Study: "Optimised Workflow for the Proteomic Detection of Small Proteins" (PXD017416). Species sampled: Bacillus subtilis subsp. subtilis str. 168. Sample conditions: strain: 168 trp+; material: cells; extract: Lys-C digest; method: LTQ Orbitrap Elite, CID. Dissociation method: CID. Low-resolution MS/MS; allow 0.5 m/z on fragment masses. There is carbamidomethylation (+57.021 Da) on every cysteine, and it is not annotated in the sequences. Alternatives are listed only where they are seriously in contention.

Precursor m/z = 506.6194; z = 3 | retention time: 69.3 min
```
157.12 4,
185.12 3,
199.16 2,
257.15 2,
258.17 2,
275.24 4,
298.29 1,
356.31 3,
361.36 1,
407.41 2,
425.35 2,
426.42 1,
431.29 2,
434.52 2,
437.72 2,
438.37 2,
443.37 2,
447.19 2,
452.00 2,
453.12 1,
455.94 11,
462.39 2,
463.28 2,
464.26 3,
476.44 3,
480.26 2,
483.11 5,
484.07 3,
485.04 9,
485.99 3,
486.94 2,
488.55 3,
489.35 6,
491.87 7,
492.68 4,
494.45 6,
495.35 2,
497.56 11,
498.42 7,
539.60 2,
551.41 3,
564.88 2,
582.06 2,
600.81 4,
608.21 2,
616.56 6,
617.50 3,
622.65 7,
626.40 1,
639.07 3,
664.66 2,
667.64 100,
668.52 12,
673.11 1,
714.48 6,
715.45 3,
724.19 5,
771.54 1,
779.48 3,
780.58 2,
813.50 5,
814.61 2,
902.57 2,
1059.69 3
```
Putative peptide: ALGNNRLYILDQK [99%]
Explained intensity: 47%
Bonds covered: 7 of 12
From protein: Surfactin synthase subunit 1 (srfAA, P27206)
Residues: 782-794
Taxon: Bacillus subtilis
Observed mass: 1516.836 Da
Fragment ions:
```
157.12 4 = a2,
185.12 3 = b2,
199.16 2 = ?,
257.15 2 = ?,
258.17 2 = y2-NH3,
275.24 4 = y2,
298.29 1 = ?,
356.31 3 = b4,
361.36 1 = ?,
407.41 2 = ?,
425.35 2 = ?,
426.42 1 = ?,
431.29 2 = ?,
434.52 2 = ?,
437.72 2 = ?,
438.37 2 = ?,
443.37 2 = ?,
447.19 2 = ?,
452.00 2 = b8++,
453.12 1 = ?,
455.94 11 = ?,
462.39 2 = ?,
463.28 2 = ?,
464.26 3 = ?,
476.44 3 = ?,
480.26 2 = ?,
483.11 5 = ?,
484.07 3 = ?,
485.04 9 = ?,
485.99 3 = ?,
486.94 2 = ?,
488.55 3 = ?,
489.35 6 = ?,
491.87 7 = ?,
492.68 4 = ?,
494.45 6 = ?,
495.35 2 = ?,
497.56 11 = ?,
498.42 7 = ?,
539.60 2 = ?,
551.41 3 = ?,
564.88 2 = ?,
582.06 2 = ?,
600.81 4 = ?,
608.21 2 = ?,
616.56 6 = y5,
617.50 3 = y5 isotope,
622.65 7 = b11++,
626.40 1 = ?,
639.07 3 = y10++,
664.66 2 = ?,
667.64 100 = y11++,
668.52 12 = ?,
673.11 1 = ?,
714.48 6 = ?,
715.45 3 = ?,
724.19 5 = y12++,
771.54 1 = ?,
779.48 3 = y6,
780.58 2 = y6 isotope,
813.50 5 = ?,
814.61 2 = ?,
902.57 2 = b8,
1059.69 3 = ?
```